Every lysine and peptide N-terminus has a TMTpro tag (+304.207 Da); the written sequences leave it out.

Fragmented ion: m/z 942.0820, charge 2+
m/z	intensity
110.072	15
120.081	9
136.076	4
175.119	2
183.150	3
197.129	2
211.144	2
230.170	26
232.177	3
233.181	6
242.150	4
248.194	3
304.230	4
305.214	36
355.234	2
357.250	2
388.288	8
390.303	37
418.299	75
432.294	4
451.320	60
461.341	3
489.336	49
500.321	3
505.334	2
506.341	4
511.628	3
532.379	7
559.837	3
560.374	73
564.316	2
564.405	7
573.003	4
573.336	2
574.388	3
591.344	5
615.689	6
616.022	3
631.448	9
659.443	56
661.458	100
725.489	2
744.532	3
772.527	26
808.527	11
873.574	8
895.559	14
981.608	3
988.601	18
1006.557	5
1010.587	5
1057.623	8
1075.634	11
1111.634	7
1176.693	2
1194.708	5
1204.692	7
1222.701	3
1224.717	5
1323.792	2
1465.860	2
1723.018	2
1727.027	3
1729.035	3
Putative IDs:
#1 IAAVLTDSFPLK, 99%
PTMs: only the fixed ones
Molecular formula: C76[13C]14H149N15[15N]4O23
Monoisotopic mass: 1882.1425 Da
Mass error: +3.7 ppm
Cleavages seen: 11 of 11
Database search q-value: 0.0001
Source protein: Alpha-tocopherol transfer protein (Ttpa, Q8BWP5)
Location: 179-190
Residues whose order the peaks leave open: none
Fragment annotation: 661.458 is y_3, 418.299 is b_1, 560.374 is b_3, 451.320 is y_1, 659.443 is b_4, 489.336 is b_2, 390.303 is a_1, 305.214 is tag ion, 772.527 is b_5, 988.601 is b_7, 895.559 is y_5, 1075.634 is b_8, 808.527 is y_4, 120.081 is Imm-F, 631.448 is a_4, 873.574 is b_6, 1057.623 is b_8-H2O, 1204.692 is b_9-H2O, 1111.634 is y_7, 532.379 is a_3, 564.405 is y_2, 1010.587 is y_6, 1224.717 is y_8, 1194.708 is a_9, 242.150 is internal-AAV, 1222.701 is b_9, 183.150 is internal-PL-CO, 461.341 is a_2, 744.532 is a_5, 355.234 is internal-AAVL, 1465.860 is y_11, 211.144 is internal-PL, 1323.792 is y_9

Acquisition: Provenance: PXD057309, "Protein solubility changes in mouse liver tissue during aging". Sampled organism(s): Mus musculus. Conditions of this sample: run type: fraction series; material: liver; fraction: 15. Enzyme used for proteolysis: trypsin. Mass spectrometer: Orbitrap Exploris 480. Fragmentation method: HCD.